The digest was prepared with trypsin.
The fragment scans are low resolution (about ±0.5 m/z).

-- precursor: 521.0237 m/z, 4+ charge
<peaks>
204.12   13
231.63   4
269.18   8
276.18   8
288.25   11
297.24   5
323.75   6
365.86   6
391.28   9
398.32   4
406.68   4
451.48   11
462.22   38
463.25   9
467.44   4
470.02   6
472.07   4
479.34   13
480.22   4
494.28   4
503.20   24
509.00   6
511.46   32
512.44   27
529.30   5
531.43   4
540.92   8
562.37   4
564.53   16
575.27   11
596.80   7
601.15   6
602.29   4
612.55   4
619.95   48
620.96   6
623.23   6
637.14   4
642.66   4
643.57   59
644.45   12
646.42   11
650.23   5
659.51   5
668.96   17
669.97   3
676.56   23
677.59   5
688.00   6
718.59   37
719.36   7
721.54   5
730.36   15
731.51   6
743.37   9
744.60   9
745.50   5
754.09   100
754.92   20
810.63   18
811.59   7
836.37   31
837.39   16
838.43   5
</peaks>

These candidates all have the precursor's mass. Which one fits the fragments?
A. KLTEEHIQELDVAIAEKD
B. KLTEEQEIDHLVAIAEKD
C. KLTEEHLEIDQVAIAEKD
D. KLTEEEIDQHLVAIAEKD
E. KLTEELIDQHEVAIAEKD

D. Matched b and y ions: 20 for A, 23 for B, 20 for C, 27 for D and 20 for E.

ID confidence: 0.99
Assignments:
* 288.25 = y5 2+
* 391.28 = y3
* 451.48 = y12 3+
* 462.22 = y4
* 463.25 = y4 M+1
* 503.20 = b13 3+
* 540.92 = b14 3+
* 562.37 = y10 2+
* 564.53 = b15 3+
* 575.27 = y5
* 619.95 = y11 2+
* 646.42 = y6
* 668.96 = b11 2+
* 676.56 = y12 2+
* 718.59 = b12 2+
* 730.36 = b6
* 731.51 = b6 M+1
* 754.09 = b13 2+
* 810.63 = b14 2+